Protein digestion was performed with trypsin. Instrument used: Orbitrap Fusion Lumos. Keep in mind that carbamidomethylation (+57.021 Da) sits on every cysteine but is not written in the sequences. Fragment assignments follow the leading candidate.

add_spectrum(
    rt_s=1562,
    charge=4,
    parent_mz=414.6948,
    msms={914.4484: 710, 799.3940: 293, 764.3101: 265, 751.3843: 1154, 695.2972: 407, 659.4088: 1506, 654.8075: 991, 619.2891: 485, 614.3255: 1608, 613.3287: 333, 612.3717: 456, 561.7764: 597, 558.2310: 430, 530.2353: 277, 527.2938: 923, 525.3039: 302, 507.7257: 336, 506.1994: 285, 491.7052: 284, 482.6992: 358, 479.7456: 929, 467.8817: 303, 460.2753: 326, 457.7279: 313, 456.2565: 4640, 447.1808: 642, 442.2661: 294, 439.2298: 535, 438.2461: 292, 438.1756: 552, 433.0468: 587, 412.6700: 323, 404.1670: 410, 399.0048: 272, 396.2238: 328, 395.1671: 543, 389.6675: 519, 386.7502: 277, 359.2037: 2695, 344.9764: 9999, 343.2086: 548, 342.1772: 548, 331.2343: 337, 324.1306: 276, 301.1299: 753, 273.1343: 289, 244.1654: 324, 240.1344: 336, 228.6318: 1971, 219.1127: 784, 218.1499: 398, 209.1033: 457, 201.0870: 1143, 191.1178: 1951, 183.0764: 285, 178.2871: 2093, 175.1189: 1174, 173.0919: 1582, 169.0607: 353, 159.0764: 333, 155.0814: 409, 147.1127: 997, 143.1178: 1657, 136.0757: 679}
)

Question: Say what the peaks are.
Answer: 175.12 = y1 +R; 359.20 = y3 +PS; 456.26 = y4 +P; 228.63 = y4++; 527.29 = y5 +A; 614.33 = y6 +S; 751.38 = y7 +H; 914.45 = y8 +Y; 457.73 = y8++; 561.78 = y10++ +AH; 619.29 = y11++ +D; 654.81 = y12++ +A; 219.11 = b2 +FA; 342.18 = y3-NH3; 438.25 = y4-H2O; 439.23 = y4-NH3; 191.12 = a2; 324.13 = int. DAH; 395.17 = int. ADAH; 136.08 = Imm-Y

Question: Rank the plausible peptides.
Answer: FAEADAHYHSAPPSR
How sure: high